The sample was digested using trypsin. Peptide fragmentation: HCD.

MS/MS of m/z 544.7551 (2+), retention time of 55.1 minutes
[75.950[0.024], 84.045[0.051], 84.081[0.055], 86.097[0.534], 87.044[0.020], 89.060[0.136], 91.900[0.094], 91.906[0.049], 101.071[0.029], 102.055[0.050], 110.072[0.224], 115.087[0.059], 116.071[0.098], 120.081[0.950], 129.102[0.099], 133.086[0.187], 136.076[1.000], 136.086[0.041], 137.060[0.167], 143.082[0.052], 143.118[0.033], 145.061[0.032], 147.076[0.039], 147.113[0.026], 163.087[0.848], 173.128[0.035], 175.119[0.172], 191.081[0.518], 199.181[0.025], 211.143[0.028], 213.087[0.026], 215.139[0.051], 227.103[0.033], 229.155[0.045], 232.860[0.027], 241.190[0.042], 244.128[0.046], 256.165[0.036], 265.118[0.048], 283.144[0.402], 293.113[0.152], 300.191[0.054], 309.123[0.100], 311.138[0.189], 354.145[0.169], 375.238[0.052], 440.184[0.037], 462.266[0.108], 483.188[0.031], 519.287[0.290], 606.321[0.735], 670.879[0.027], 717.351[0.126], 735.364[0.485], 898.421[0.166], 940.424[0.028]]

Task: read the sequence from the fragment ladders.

Precursor neutral mass is 1087.496 Da (m/z 544.7551, charge state 2+).

y ladder (C-terminus first), start = water + proton (19.018):
y1 175.119: +156.101 = R
y3 375.238: +200.119 = a gap that could be L/I + S, or T + V
y4 462.266: +87.028 = S
y5 519.287: +57.021 = G
y6 606.321: +87.034 = S
y7 735.364: +129.043 = E
y8 898.421: +163.057 = Y
Subtract the last y ion from the whole peptide (MH+): 190.08 = F with the terminal +43.01

The b ions, taken from the N-terminus, build up from a proton (1.007):
b1 191.081: +190.074 = F with the terminal +43.01
b2 354.145: +163.064 = Y
b3 483.188: +129.043 = E

Result: (+43.01)-FYESGS{200.119}R, incomplete where a mass is shown.

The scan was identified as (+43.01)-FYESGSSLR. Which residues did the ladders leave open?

SL weighs 200.116, for the gap of 200.119.
The whole peptide comes to 1087.493 Da, against 1087.496 measured.

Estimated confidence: 0.99
Annotation: imm. Y at 136.08, imm. F at 120.08, a(1) at 163.09, y(6) at 606.32, imm. L/I at 86.10, b(1) at 191.08, y(7) at 735.36, y(5) at 519.29, y(1) at 175.12, b(2) at 354.15, y(8) at 898.42, internal YE at 293.11, y(7)-H2O at 717.35, y(4) at 462.27, y(3) at 375.24, imm. E-H2O at 84.05, imm. E at 102.06, internal YE-CO at 265.12, internal SG at 145.06, b(3) at 483.19